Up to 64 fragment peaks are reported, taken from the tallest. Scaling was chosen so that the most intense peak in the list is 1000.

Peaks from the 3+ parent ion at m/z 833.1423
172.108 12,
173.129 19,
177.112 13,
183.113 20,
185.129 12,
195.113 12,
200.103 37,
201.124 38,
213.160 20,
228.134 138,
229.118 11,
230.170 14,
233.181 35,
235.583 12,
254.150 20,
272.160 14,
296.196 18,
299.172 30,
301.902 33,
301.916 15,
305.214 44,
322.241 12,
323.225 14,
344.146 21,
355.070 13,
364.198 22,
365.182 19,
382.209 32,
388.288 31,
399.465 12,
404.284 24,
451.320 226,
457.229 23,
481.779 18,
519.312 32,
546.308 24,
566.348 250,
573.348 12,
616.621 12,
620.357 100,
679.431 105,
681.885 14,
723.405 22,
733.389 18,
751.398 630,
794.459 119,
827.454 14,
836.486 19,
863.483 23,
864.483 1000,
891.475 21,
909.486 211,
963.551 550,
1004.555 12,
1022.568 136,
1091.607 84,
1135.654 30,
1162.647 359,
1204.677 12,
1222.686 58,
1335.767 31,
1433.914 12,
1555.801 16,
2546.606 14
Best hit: (+304.21)-VDTMIVQAISLLDDLDK(+304.21) (near certain)
Monoisotopic mass: 2496.4006 Da
Mass error: +1.8 ppm
Share of listed intensity explained: 91%
Fragment matches: 864.483 is b5, 751.398 is b4, 963.551 is b6, 1162.647 is b8, 566.348 is y2, 451.320 is y1, 909.486 is y5, 228.134 is internal VQ, 1022.568 is y6, 794.459 is y4, 679.431 is y3, 620.357 is b3, 1091.607 is b7, 1222.686 is y8, 305.214 is tag ion, 201.124 is internal IS, 200.103 is internal QA, 519.312 is b2, 1335.767 is y9, 299.172 is internal VQA, 1135.654 is y7, 404.284 is b1, 457.229 is internal LLDD, 723.405 is a4, 344.146 is internal LDD, 891.475 is y5-H2O, 183.113 is internal IS-H2O, 254.150 is internal AIS-H2O, 213.160 is internal IV, 836.486 is a5, 173.129 is internal IS-CO, 733.389 is b4-H2O, 272.160 is internal AIS, 1204.677 is y8-H2O, 185.129 is internal AI, 1004.555 is y6-H2O, 172.108 is internal QA-CO, 229.118 is internal LD

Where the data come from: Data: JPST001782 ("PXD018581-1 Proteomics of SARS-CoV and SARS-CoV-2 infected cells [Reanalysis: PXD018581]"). The sample: organism: Homo sapiens; strain: H1299; material: cells. Cleavage enzyme: trypsin. The mass spectrometer used for acquisition was Q Exactive HF-X.